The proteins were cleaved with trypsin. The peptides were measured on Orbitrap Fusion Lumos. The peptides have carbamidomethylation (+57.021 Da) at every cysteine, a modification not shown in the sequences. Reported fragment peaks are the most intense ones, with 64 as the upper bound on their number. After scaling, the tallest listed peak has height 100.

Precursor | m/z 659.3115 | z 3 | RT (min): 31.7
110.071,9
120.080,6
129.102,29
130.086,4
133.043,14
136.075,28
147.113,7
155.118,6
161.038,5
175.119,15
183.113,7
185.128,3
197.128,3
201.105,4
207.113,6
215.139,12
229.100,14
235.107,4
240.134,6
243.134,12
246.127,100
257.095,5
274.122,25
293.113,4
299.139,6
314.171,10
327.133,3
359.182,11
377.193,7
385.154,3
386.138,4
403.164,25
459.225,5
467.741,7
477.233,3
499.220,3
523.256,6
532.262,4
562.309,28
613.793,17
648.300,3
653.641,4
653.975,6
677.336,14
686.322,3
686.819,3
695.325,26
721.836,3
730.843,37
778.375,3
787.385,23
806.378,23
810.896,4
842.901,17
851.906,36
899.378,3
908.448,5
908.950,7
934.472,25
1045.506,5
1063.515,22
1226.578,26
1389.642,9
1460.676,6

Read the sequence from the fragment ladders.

A precursor at m/z 659.3115 with charge 3+ means a neutral mass of 1974.913 Da.

Series: y; read from: C-terminus; start: water plus a proton (19.018):
y1 175.119: +156.101 = R
y ion 377.193: +202.074 = maybe A + M, or D + S; order not shown
y ion 562.309: +185.116 = maybe G + K; order not shown
y ion 677.336: +115.027 = D
y ion 806.378: +129.042 = E
y ion 934.472: +128.094 = K
y ion 1063.515: +129.043 = E
y ion 1226.578: +163.063 = Y
y ion 1389.642: +163.064 = Y
y ion 1460.676: +71.034 = A
The last y ion falls 515.24 short of MH+, which corresponds to an unread stretch

The b series goes from the N-terminus, and its starting value is a proton (1.007):
b2 274.122: +273.115 = maybe C(+57.02) + L/I, or S + W; order not shown
b3 403.164: +129.042 = E

Joining the ladders at b 403.164 and y 1460.676: 113.09 = L/I

Partial sequence: [273.115 Da]ELAYYEKED[185.116 Da][202.074 Da]R. L = Leu or Ile.

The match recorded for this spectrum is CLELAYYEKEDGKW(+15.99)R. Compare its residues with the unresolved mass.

Gap 273.115 -> C(+57.02)L (273.115)
Gap 185.116 -> GK (185.116)
Gap 202.074 -> W(+15.99) (202.074)
Its calculated mass is 1974.915 Da, and the precursor gives 1974.913.

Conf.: 0.90
Ion assignments:
175.119 y1
377.193 y2
562.309 y4
677.336 y5
806.378 y6
934.472 y7
467.741 y7++
1063.515 y8
532.262 y8++
1226.578 y9
613.793 y9++
1389.642 y10
695.325 y10++
1460.676 y11
730.843 y11++
787.385 y12++
851.906 y13++
908.448 y14++
274.122 b2
403.164 b3
359.182 y2-H2O
459.225 y7-NH3++
1045.506 y8-H2O
523.256 y8-H2O++
686.322 y10-H2O++
721.836 y11-H2O++
778.375 y12-H2O++
842.901 y13-H2O++
385.154 b3-H2O
133.043 a1
246.127 a2
653.641 precursor-NH3+++
185.128 int. LA
207.113 int. AY-CO
215.139 int. LE-CO
235.107 int. AY
243.134 int. LE
293.113 int. YE
299.139 int. YY-CO
314.171 int. ELA
327.133 int. YY
477.233 int. ELAY
136.075 imm Y
653.975 precursor-NH3+++ 13C
686.819 y10-H2O++ 13C
908.950 y14++ 13C